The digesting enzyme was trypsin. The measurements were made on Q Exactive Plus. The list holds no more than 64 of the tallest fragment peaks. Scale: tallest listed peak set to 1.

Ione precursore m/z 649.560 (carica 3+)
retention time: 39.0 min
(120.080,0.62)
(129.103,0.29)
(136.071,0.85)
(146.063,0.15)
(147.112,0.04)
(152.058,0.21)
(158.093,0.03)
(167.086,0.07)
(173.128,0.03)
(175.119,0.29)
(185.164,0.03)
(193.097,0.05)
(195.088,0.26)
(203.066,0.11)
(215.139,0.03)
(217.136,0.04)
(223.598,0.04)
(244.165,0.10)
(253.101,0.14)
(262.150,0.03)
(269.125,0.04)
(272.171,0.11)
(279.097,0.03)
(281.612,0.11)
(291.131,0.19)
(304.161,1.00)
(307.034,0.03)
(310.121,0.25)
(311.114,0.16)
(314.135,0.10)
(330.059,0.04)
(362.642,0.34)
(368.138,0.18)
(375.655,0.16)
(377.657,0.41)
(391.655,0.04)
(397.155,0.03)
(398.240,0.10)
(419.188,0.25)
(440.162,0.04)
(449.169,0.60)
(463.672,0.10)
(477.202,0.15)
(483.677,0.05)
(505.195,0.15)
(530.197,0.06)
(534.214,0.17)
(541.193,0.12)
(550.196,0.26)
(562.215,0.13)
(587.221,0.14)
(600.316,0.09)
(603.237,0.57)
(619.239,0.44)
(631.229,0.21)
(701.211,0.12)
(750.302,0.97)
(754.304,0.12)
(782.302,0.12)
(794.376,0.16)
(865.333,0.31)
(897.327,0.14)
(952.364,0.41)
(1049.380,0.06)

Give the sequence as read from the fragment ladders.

The uncharged mass of the precursor at m/z 649.560 (3+) is 1945.658 Da.

Here is the y series, read from the C-terminus and starting from water plus a proton (19.018):
y1 175.119: +156.101 = R
y2 304.161: +129.042 = E
y3 419.188: +115.027 = D
y4 534.214: +115.026 = D
y5 701.211: +166.997 = S(+79.97)
From the last y ion to the whole peptide (MH+): 1245.45 = a gap (residues unknown)

The b ladder begins at 1.007 (a proton) and is read from the N-terminus:
b2 311.114: +310.107 = a gap (could be M(+15.99) + Y, in either order)
b3 368.138: +57.024 = G
b4 505.195: +137.057 = H
b5 562.215: +57.020 = G
b6 619.239: +57.024 = G
b7 782.302: +163.063 = Y
b8 897.327: +115.025 = D

From b 897.327, y 701.211 and the neutral mass: 349.13 = a gap (could be W + Y, in either order)

Putting the steps together: <gap 310.107>GHGGYD<gap 349.13>S(+79.97)DDER. This is not a full sequence.

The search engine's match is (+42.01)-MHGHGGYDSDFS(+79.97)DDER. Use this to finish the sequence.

(+42.01)-MH accounts for the 310.107 gap (calc. 310.110).
SDF accounts for the 349.13 gap (calc. 349.127).
Calculated mass 1945.657 Da; observed 1945.658 Da.

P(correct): 0.99
Ion assignments: {"120.080": "imm. F", "146.063": "a1", "158.093": "y1-17", "175.119": "y1", "195.088": "internal HG", "203.066": "internal DS", "253.101": "b4^2", "279.097": "internal YD", "281.612": "b5^2", "304.161": "y2", "310.121": "b6^2", "311.114": "b2", "368.138": "b3", "375.655": "y6-98^2", "391.655": "b7^2", "419.188": "y3", "440.162": "b8-18^2", "449.169": "b8^2", "477.202": "a4", "483.677": "b9-18^2", "505.195": "b4", "534.214": "y4", "541.193": "b10-18^2", "550.196": "b10^2", "562.215": "b5", "603.237": "y5-98", "619.239": "b6", "701.211": "y5", "750.302": "y6-98", "754.304": "a7", "782.302": "b7", "865.333": "y7-98", "897.327": "b8", "952.364": "y8-98"}